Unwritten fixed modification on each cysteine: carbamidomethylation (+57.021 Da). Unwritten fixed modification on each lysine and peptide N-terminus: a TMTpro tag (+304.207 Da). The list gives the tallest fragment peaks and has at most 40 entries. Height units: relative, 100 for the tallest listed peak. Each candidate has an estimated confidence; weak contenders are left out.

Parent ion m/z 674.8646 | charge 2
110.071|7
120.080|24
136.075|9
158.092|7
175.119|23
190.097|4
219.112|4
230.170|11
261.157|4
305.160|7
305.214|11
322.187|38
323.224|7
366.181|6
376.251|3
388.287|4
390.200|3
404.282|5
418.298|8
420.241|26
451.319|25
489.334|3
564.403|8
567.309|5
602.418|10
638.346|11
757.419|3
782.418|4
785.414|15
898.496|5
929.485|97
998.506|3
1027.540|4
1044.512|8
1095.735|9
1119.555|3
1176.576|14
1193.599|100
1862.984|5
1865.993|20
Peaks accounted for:
y1 +R 175.12
y2 +F 322.19
y6 782.42
y7 +F 929.49
b1 +N(deam) 420.24
b2 +F 567.31
b3 +A 638.35
b4 +F 785.41
b5 +L 898.50
b6 +E 1027.54
y1-NH3 158.09
y2-NH3 305.16
a4 757.42
int(FA) 219.11
int(FL) 261.16
int(FAF) 366.18
int(FLE) 390.20
imm(F) 120.08
intact tag 305.21
Peptide: N(deam)FAFLEFR (0.99)
Monoisotopic mass: 1347.7148 Da; Error: -0.1 ppm; Share of listed intensity explained: 53%; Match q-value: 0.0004; Protein's organism: Mus musculus

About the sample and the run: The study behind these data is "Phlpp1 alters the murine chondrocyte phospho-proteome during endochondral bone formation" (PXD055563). Sample from Mus musculus. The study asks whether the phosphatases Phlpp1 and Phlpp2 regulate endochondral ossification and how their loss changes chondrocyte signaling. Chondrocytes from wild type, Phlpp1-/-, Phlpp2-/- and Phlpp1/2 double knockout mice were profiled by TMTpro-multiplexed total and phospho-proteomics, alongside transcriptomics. The sample: material: chondrocytes; extract: total protein (unenriched); fraction: 10. The proteins were cleaved with trypsin. Tandem mass spectra were obtained on Orbitrap Fusion Lumos.